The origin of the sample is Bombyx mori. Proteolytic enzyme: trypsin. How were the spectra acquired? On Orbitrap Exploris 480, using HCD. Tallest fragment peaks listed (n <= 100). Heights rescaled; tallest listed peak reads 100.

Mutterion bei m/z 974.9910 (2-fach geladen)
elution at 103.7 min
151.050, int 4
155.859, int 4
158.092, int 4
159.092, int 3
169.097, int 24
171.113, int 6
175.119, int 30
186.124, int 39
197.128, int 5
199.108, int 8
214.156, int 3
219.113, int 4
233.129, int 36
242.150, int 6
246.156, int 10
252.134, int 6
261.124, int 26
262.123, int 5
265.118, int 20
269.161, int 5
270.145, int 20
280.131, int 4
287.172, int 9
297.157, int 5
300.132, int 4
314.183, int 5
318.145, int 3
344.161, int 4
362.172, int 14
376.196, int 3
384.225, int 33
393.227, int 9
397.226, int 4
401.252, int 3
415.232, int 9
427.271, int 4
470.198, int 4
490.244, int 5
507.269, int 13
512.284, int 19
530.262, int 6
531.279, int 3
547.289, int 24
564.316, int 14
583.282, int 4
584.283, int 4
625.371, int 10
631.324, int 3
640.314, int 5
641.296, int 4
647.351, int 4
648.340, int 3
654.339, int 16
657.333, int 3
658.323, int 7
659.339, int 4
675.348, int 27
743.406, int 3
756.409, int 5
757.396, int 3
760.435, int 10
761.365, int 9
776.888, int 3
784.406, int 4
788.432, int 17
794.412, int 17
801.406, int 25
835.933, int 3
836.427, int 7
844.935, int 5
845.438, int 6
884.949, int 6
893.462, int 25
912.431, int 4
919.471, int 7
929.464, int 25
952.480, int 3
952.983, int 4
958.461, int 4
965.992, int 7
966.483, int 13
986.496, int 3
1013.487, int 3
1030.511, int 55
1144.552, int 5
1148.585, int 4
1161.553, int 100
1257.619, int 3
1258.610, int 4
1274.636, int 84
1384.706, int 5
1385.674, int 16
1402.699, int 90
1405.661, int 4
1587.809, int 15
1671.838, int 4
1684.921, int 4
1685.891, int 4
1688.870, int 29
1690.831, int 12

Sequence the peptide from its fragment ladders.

Precursor record: m/z 974.9910 | charge 2+ | neutral mass 1947.967 Da.

y fragments, read from the C-terminus, starting with one water and one proton (19.018):
y1 175.119: +156.101 = R
y2 246.156: +71.037 = A
y3 393.227: +147.071 = F
y4 507.269: +114.042 = N
y5 654.339: +147.070 = F
y6 801.406: +147.067 = F
y7 929.464: +128.058 = Q
y8 1030.511: +101.047 = T
y9 1161.553: +131.042 = M
y10 1274.636: +113.083 = L/I
y11 1402.699: +128.063 = Q
y12 1587.809: +185.110 = K(+57.02)
y13 1688.870: +101.061 = T
From the last y ion to the intact peptide (MH+): 260.10 = a gap that fits L/I + M(+15.99), or P + Y (order open)

The b ions, taken from the N-terminus, build up from a proton (1.007):
b2 261.124: +260.117 = a gap that fits L/I + M(+15.99), or P + Y (order open)
b3 362.172: +101.048 = T
b4 547.289: +185.117 = K(+57.02)
b5 675.348: +128.059 = Q
b6 788.432: +113.084 = L/I
b7 919.471: +131.039 = M
b9 1148.585: +229.114 = a gap that fits Q + T (order open)

These steps get as far as {260.117}TK[+57.0215]QLMTQFFNFAR, leaving the gaps open. I and L are not distinguished.

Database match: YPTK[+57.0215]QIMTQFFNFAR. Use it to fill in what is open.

YP weighs 260.116, for the gap of 260.117.
Peptide mass: 1947.967 Da (calculated).

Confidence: 0.90
Annotated peaks:
| m/z | ion |
|---|---|
| 158.092 | y1-NH3 |
| 171.113 | int(PT-CO) |
| 175.119 | y1 |
| 199.108 | int(PT) |
| 214.156 | int(QI-CO) |
| 219.113 | int(FA) |
| 233.129 | a2 |
| 242.150 | int(QI) |
| 246.156 | y2 |
| 261.124 | b2 |
| 269.161 | int(TK[+57.0215]-H2O) |
| 287.172 | int(TK[+57.0215]) |
| 314.183 | int(K[+57.0215]Q) |
| 344.161 | b3-H2O |
| 362.172 | b3 |
| 376.196 | y3-NH3 |
| 384.225 | int(PTK[+57.0215]) |
| 393.227 | y3 |
| 415.232 | int(TK[+57.0215]Q) |
| 427.271 | int(K[+57.0215]QI) |
| 490.244 | y4-NH3 |
| 507.269 | y4 |
| 512.284 | int(PTK[+57.0215]Q) |
| 530.262 | b4-NH3 |
| 547.289 | b4 |
| 625.371 | int(PTK[+57.0215]QI) |
| 647.351 | a5 |
| 654.339 | y5 |
| 657.333 | b5-H2O |
| 658.323 | b5-NH3 |
| 675.348 | b5 |
| 756.409 | int(PTK[+57.0215]QIM) |
| 760.435 | a6 |
| 788.432 | b6 |
| 794.412 | y12++ |
| 801.406 | y6 |
| 835.933 | y13-H2O++ |
| 836.427 | y13-NH3++ |
| 844.935 | y13++ |
| 845.438 | y13++ 13C |
| 884.949 | y14-NH3++ |
| 893.462 | y14++ |
| 912.431 | y7-NH3 |
| 919.471 | b7 |
| 929.464 | y7 |
| 965.992 | p-H2O++ |
| 966.483 | p-NH3++ |
| 1013.487 | y8-NH3 |
| 1030.511 | y8 |
| 1148.585 | b9 |
| 1161.553 | y9 |
| 1257.619 | y10-NH3 |
| 1274.636 | y10 |
| 1385.674 | y11-NH3 |
| 1402.699 | y11 |
| 1587.809 | y12 |
| 1671.838 | y13-NH3 |
| 1688.870 | y13 |